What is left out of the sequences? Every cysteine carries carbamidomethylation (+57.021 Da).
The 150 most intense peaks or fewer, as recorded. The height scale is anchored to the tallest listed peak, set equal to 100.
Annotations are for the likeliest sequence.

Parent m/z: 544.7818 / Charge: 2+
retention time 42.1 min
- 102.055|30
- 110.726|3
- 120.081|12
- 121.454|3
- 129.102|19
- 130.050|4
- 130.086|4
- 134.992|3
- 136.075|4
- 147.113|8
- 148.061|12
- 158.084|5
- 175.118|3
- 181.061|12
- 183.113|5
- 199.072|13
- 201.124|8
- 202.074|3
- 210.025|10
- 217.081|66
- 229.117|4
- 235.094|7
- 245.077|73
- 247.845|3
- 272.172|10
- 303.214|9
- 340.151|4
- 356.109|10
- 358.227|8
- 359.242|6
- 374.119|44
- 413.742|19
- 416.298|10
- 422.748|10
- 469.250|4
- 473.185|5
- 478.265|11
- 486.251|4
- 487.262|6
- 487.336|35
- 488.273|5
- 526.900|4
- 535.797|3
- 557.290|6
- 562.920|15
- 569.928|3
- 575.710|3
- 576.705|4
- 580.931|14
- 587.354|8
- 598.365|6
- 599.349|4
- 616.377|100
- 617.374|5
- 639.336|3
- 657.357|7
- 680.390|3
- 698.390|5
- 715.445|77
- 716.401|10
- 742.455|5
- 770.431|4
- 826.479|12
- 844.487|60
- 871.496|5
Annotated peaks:
147.113: y1
303.214: y2
416.298: y3
487.336: y4
616.377: y5
715.445: y6
358.227: y6(2+)
844.487: y7
422.748: y7(2+)
245.077: b2
374.119: b3
473.185: b4
129.102: y1-H2O
130.086: y1-NH3
598.365: y5-H2O
599.349: y5-NH3
826.479: y7-H2O
413.742: y7-H2O(2+)
478.265: y8-H2O(2+)
356.109: b3-H2O
217.081: a2
201.124: internal EV-CO
229.117: internal EV
102.055: E immonium
Suggested sequence: DEEVEAIRK
Confidence: firm, 99%
Modifications: none | Explained intensity: 72% | Backbone bonds with an ion: 7 of 8 | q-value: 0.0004 | Protein: Mitochondrial inner membrane m-AAA protease component YTA12 (YTA12, P40341) | Location: 67-75 | Organism: Saccharomyces cerevisiae | Cleavage: one end was not made by the enzyme

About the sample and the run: The sample is from Saccharomyces cerevisiae. Conditions of this sample: material: mitochondria. The proteins were cleaved with trypsin. Acquisition instrument: Orbitrap Exploris 480.